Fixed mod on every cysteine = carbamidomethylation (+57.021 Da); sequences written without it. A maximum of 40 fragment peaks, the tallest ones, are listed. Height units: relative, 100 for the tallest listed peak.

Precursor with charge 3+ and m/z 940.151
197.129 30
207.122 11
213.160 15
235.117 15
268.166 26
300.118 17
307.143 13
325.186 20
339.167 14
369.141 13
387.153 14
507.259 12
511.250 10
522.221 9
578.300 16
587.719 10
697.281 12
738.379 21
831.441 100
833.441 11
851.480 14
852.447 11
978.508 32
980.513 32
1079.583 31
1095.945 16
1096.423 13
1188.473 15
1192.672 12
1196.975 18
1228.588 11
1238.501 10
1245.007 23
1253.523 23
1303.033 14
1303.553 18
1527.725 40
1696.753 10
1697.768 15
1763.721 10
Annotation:
PV internal 197.129
b(2) 213.160
PSD internal 300.118
y(2) 307.143
PVQ internal 325.186
PSDS internal 387.153
y(4) 507.259
PVQGE internal 511.250
y(5) 578.300
PSDSYF internal 697.281
y(8) 831.441
b(8) 852.447
y(9) 978.508
b(10) 980.513
b(11) 1079.583
b(12) 1192.672
y(11) 1228.588
y(14) 1527.725
Suggested sequence: IVEPVQGEAGVIVPSDSYFPGVASLCK - good, 90%
PTMs: only the fixed ones
Chemical formula: C127H200N30O40S
Share of listed intensity explained: 56%
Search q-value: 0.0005
Protein: Ornithine aminotransferase (OAT, Q6LFH8)
Precursor neutral mass: 2817.431 Da
Peptide ends: one end was not made by the enzyme
Residues the ladder does not order: I1-V2, E3-E8, A9-G10, P14-D16, S17-Y18, P20-V22, S24-L25, C26-K27

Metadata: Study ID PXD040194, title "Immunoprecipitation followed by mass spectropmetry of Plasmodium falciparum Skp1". The sample is from Plasmodium falciparum 3D7. The protein sample was treated with trypsin for digestion. Fragmentation: HCD; instrument: Q Exactive HF.